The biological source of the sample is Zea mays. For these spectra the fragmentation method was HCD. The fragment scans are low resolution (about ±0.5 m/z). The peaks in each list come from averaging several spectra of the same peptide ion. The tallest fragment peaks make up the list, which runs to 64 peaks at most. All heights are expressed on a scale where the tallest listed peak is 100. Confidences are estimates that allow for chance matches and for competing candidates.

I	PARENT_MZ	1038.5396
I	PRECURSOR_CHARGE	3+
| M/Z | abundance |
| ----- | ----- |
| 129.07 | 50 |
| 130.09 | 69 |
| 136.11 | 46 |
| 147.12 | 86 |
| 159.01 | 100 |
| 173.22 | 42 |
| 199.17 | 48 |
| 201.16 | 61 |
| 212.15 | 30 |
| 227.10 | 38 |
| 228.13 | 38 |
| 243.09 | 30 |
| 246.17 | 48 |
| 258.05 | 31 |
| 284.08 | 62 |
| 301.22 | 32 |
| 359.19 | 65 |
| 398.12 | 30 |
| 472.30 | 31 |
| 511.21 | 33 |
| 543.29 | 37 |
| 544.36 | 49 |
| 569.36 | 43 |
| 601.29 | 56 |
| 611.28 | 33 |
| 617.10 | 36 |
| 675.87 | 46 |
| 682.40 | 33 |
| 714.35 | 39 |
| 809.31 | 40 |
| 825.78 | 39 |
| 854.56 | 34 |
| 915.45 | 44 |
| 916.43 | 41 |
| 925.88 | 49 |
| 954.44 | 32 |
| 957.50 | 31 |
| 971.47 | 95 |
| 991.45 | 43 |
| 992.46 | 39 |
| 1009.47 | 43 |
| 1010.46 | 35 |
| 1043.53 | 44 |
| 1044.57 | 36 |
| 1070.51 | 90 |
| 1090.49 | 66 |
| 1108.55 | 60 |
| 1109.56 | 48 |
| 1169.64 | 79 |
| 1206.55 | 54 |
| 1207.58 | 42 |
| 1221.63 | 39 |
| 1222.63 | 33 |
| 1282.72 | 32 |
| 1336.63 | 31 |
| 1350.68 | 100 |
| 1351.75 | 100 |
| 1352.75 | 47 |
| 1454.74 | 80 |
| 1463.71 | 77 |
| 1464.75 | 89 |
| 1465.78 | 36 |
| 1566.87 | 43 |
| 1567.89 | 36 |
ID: SIVVGDHTLSVLEIWGAEYQ[Deamidated]EQDALLVK - 55%; else SIVVGDHTLSVLEIWGAEYQEQ[Deamidated]DALLVK - 40%
Matched peaks (best match): y1-18 = 129.07, imm Y = 136.11, y1 = 147.12, imm W = 159.01, b2 = 201.16, y2 = 246.17, y3 = 359.19, y4 = 472.30, y5 = 543.29, b12^2 = 611.28, b13^2 = 675.87, b8 = 809.31, y14^2 or b15^2 = 825.78, y8 = 915.45, b18^2 = 954.44, b10-18 = 991.45, b10 = 1009.47, b10 M+1 = 1010.46, y9 = 1044.57, b11 = 1108.55, b11 M+1 = 1109.56, y10 = 1207.58, b12 = 1221.63, b12 M+1 = 1222.63, y11 = 1336.63, b13 = 1350.68, b13 M+1 = 1351.75, b14 = 1463.71, y13 = 1464.75, y13 M+1 = 1465.78